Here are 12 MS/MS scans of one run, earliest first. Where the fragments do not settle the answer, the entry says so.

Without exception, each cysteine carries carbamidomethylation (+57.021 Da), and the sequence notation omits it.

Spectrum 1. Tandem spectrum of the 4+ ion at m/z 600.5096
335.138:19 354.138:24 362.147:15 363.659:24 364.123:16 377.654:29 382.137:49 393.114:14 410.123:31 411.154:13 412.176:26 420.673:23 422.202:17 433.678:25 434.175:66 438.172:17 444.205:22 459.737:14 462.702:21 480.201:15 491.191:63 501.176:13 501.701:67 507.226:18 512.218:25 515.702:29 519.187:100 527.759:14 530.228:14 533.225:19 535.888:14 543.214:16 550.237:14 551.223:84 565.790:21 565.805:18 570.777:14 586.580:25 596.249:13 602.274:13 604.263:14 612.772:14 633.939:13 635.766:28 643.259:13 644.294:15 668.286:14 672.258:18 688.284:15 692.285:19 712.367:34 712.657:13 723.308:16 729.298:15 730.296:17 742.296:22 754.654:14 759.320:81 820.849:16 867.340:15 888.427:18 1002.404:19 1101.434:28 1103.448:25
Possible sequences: {"HEDHPHNYAPANEKN(deam)GNYYK": "fair"}
Peak assignments: y5 644.294, y6 759.320, y7^2 444.205, y19^3 754.654, b4 519.187, b7 867.340, b7^2 434.175, b8^2 515.702, b9 1101.434, b9^2 551.223, b12^2 692.285, b14^2 820.849, y6-NH3 742.296, b3-H2O 364.123, b4-H2O 501.176, a3 354.138, a4 491.191, precursor-NH3^4 596.249, int PANE 412.176, int PHNY 512.218

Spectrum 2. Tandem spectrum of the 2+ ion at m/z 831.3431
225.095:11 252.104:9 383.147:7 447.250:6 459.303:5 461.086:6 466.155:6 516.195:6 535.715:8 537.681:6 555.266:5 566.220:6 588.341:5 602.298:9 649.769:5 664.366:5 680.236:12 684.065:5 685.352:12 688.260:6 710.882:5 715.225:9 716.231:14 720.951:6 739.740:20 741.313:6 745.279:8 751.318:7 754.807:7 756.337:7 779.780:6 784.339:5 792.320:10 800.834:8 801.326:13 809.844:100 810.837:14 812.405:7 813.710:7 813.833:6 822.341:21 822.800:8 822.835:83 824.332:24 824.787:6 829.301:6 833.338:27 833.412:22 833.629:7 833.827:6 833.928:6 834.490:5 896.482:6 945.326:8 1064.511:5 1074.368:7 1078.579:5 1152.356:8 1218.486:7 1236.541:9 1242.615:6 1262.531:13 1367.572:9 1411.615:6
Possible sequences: {"HNMCGDTEEEK(carb)IR": "tentative"}
Peak assignments: y3 459.303, y4 588.341, b2 252.104, b3 383.147, b6 715.225, b8 945.326, b9 1074.368, b9^2 537.681, y10-NH3 1262.531, precursor-H2O^2 822.341, precursor-NH3^2 822.835

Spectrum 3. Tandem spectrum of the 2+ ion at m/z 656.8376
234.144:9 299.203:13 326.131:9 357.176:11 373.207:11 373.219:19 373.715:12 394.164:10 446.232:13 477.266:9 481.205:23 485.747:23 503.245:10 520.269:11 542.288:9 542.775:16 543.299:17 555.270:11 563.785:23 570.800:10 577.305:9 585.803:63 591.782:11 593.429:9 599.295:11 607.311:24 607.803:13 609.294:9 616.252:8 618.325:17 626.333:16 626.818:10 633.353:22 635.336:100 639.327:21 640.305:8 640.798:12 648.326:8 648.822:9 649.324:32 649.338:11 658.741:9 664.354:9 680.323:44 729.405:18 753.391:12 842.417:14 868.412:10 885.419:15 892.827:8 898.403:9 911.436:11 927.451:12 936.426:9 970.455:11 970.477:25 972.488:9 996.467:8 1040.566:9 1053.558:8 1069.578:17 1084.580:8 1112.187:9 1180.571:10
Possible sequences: {"VSLQDHLDK(carb)SK": "fair", "VSLQDHLDKSK(carb)": "speculative"}
The fragments leave the site open.
Peak assignments, taking the likeliest candidate: y2 234.144, y4 520.269, y5 633.353, y9^2 563.785, y10^2 607.311, b6 680.323, y4-NH3 503.245, y6-NH3 753.391, y7-NH3 868.412, y8-NH3 996.467, y9-NH3^2 555.270, precursor-NH3^2 648.326, precursor-NH3^2 iso1 648.822

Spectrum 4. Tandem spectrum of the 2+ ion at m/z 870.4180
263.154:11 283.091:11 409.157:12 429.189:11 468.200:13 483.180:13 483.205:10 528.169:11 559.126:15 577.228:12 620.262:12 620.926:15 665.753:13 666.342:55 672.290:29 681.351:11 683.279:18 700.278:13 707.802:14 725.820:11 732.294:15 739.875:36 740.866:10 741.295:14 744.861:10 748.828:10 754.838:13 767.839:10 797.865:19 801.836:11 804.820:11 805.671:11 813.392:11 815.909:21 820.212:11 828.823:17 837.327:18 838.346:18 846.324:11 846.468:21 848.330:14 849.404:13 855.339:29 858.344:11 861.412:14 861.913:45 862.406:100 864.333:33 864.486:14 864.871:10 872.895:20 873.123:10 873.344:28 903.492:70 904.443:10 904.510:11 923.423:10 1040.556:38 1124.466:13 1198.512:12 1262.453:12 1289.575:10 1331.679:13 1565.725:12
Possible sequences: {"CTFPGHHGPVYALQR": "good"}
Calculated mass: 1738.8362 Da; Explained intensity: 24%; Bond coverage: 5 of 14; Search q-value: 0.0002; Termini: one end was not made by the enzyme
Peak assignments: y7 846.468, y8 903.492, y9 1040.556, y12 1331.679, y12^2 666.342, y13^2 739.875, b6 700.278, b7 837.327, precursor-H2O^2 861.412

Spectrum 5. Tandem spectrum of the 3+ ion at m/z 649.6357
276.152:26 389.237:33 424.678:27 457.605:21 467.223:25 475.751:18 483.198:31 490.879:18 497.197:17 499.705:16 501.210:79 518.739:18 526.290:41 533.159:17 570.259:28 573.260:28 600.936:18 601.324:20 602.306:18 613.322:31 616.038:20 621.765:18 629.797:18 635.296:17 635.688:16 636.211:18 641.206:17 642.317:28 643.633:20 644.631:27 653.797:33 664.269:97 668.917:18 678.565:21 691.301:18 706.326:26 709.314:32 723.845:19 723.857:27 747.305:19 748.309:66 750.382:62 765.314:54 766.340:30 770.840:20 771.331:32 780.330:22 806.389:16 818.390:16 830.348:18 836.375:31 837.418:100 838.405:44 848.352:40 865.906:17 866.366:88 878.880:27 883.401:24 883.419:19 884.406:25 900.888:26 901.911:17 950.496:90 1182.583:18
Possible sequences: {"QAST(-h2o)MYTTMLSHSHLEK": "tentative", "QAS(-h2o)TMYTTMLSHSHLEK": "speculative"}
The fragments leave the site open.
Peak assignments, taking the likeliest candidate: y2 276.152, y3 389.237, y4 526.290, y5 613.322, y6 750.382, y7 837.418, y8 950.496, y8^2 475.751, y10 1182.583, y11^2 642.317, y12^2 723.857, b5 501.210, b6 664.269, b7 765.314, b8 866.366, b15^2 836.375, b16^2 900.888, b5-H2O 483.198, b7-H2O 747.305, b8-H2O 848.352, b14-H2O^2 770.840, b14-NH3^2 771.331, precursor-H2O^3 643.633, int SHLE 467.223

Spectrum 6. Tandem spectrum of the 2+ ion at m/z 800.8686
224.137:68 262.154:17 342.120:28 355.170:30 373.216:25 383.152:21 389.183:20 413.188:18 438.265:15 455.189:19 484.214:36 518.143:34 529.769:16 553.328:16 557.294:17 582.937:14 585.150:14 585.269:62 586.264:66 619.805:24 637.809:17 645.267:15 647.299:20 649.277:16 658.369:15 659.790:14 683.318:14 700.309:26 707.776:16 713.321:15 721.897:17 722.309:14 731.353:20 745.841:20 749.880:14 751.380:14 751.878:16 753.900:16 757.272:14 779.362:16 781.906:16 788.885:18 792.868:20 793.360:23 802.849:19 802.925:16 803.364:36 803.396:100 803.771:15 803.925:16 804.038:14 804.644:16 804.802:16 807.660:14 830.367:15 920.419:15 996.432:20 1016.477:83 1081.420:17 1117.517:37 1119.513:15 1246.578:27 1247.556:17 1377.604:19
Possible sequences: unidentified

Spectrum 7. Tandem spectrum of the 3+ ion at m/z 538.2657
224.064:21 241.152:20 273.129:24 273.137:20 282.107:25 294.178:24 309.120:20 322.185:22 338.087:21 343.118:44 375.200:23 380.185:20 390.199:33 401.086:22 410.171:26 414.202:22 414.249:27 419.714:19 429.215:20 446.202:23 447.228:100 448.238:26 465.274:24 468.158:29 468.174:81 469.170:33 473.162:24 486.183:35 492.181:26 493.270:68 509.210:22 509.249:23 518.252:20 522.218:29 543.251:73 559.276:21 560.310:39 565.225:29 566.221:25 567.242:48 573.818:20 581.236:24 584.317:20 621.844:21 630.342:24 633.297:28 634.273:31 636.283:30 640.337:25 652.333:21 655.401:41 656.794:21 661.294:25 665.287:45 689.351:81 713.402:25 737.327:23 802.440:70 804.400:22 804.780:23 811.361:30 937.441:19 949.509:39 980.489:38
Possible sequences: {"GS(-h2o)DEPPVFLEIHYK": "tentative", "GSD(-h2o)EPPVFLEIHYK": "tentative", "GSDE(-h2o)PPVFLEIHYK": "speculative"}
The fragments leave the site open.
Peak assignments, taking the likeliest candidate: y3 447.228, y4 560.310, y5 689.351, y6 802.440, y7 949.509, y10^2 621.844, b5 468.174, b6 565.225, b8 811.361, b3-H2O 224.064, int PPV 294.178, int FLE 390.199, int EIHY 543.251

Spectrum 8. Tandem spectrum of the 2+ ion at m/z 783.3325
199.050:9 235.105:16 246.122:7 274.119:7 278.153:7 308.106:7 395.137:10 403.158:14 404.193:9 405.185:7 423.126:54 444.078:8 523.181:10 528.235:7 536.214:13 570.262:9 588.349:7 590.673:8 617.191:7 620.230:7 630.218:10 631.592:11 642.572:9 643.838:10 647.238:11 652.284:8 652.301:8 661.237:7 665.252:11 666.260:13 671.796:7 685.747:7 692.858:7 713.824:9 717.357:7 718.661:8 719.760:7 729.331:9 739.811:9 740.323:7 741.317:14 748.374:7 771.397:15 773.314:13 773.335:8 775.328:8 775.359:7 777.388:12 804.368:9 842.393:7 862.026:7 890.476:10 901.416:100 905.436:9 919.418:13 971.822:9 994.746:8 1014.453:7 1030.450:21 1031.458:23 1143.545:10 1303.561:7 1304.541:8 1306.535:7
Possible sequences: {"CFDIEKQY(ph)LNR": "good"}
Calculated mass: 1564.6745 Da; Explained intensity: 37%; Bond coverage: 5 of 10; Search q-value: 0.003
Peak assignments: y5 773.335, y6 901.416, y7 1030.450, y8 1143.545, b2 308.106, b3 423.126, b4 536.214, b5 665.252, b5-H2O 647.238, b6-H2O 775.359, a3 395.137, y7 iso1 1031.458

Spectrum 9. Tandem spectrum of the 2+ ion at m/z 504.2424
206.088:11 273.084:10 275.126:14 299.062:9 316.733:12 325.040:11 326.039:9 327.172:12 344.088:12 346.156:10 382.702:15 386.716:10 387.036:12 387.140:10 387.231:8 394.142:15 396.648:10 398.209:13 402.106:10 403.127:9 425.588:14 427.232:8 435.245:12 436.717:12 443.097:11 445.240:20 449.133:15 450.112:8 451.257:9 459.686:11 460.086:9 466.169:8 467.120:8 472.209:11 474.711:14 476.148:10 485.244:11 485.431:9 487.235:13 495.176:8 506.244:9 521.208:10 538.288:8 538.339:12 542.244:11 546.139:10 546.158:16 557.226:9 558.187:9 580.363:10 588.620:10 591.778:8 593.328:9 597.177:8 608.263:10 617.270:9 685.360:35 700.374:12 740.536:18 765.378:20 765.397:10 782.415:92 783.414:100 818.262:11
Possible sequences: {"QD(-h2o)PSFLYR": "speculative"}
Peak assignments: y5 685.360, y6 782.415, b5 557.226, y6-NH3 765.397, y6-H2O^2 382.702

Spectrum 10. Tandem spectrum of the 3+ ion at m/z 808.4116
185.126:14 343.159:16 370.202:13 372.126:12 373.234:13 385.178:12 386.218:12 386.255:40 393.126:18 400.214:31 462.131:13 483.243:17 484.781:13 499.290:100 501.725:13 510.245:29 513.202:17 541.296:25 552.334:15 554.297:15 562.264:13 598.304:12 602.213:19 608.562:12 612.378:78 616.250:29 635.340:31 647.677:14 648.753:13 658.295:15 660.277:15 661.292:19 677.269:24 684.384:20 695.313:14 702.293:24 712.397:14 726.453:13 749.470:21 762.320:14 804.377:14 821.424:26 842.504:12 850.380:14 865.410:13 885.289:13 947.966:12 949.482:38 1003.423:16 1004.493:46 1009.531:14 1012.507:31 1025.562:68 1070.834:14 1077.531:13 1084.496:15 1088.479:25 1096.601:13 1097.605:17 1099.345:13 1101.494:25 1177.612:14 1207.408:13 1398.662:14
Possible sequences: {"AASGLPSCDAAVNLAGENILNPLR": "fair"}
Peak assignments: y4 499.290, y5 612.378, y8^2 484.781, y9 1025.562, y10 1096.601, y19^2 1012.507, b5 400.214, b15 1398.662, y10 iso1 1097.605

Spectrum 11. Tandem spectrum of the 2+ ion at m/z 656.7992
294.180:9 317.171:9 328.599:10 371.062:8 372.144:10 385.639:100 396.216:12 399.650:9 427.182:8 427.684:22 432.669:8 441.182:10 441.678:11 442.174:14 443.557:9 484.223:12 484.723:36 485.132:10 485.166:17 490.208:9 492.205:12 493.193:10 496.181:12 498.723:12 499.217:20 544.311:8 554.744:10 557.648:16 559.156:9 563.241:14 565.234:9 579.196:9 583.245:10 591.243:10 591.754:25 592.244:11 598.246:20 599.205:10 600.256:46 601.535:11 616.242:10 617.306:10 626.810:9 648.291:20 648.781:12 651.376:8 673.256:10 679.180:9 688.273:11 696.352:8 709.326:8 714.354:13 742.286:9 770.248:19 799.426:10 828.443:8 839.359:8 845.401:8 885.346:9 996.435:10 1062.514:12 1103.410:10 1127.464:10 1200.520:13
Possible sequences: {"LLNSEHEDVQE": "speculative"}
Peak assignments: y4 490.208, y7 885.346, y10^2 600.256, y10-NH3^2 591.754, precursor-NH3^2 648.291

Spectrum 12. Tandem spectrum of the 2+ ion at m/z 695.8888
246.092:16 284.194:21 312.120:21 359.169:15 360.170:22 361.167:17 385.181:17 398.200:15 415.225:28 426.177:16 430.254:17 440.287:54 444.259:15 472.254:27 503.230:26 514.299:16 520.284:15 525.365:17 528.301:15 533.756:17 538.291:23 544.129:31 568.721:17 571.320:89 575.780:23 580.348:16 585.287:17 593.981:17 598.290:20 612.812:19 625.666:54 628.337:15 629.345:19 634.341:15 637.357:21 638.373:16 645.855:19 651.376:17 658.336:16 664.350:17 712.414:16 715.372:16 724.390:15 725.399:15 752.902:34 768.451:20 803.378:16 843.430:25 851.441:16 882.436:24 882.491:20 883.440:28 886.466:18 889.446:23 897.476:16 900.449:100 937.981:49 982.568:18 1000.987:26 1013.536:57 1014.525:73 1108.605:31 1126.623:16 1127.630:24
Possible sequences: {"MGGLLVGSGAGLLVF": "firm"}
Calculated mass: 1389.7690 Da; Explained intensity: 29%; Bond coverage: 10 of 14; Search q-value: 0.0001; Termini: one end was not made by the enzyme
Peak assignments: b3 246.092, b4 359.169, b5 472.254, b6 571.320, b7 628.337, b8 715.372, b10 843.430, b11 900.449, b12 1013.536, b13 1126.623, b11-H2O 882.436, b13-H2O 1108.605, a5 444.259, int GLL 284.194

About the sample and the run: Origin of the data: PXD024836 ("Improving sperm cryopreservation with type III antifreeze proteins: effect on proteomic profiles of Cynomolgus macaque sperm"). Conditions of this sample: organism: Macaca fascicularis; material: sperm. The digest was prepared with trypsin. Run on timsTOF Pro.